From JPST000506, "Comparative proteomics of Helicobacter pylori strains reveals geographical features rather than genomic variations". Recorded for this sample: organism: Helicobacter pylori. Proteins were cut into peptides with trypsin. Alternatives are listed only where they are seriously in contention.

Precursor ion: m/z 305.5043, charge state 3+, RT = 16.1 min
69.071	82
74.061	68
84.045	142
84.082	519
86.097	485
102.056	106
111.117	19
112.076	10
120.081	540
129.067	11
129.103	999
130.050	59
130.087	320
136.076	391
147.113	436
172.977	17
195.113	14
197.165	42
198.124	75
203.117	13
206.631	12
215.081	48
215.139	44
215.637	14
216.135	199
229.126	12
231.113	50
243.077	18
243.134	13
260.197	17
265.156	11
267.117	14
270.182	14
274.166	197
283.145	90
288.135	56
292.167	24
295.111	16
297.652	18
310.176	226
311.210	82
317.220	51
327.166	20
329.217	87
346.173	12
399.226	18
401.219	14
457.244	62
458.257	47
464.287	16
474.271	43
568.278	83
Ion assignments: 147.113 -> y1 +K | 74.061 -> y1++ | 310.176 -> y2 +Y | 457.244 -> y3 +F | 229.126 -> y3++ | 216.135 -> b2 +SK | 329.217 -> b3 +I | 458.257 -> b4 +E | 129.103 -> y1-H2O | 130.087 -> y1-NH3 | 292.167 -> y2-H2O | 568.278 -> y4-H2O | 198.124 -> b2-H2O | 311.210 -> b3-H2O | 215.139 -> internal IE-CO | 243.134 -> internal IE | 84.045 -> E-H2O immonium | 84.082 -> K-NH3 immonium | 86.097 -> L/I immonium | 102.056 -> E immonium | 120.081 -> F immonium | 136.076 -> Y immonium
Putative peptide: SKIEFYK (probable, 95%)
Chemical formula: C44H67N9O12; Calculated mass: 913.4909 Da; Bond coverage: 5 of 6; Protein: Small ribosomal subunit protein bS6 (rpsF, P56013); Residues: 21-27; Precursor neutral mass: 913.491 Da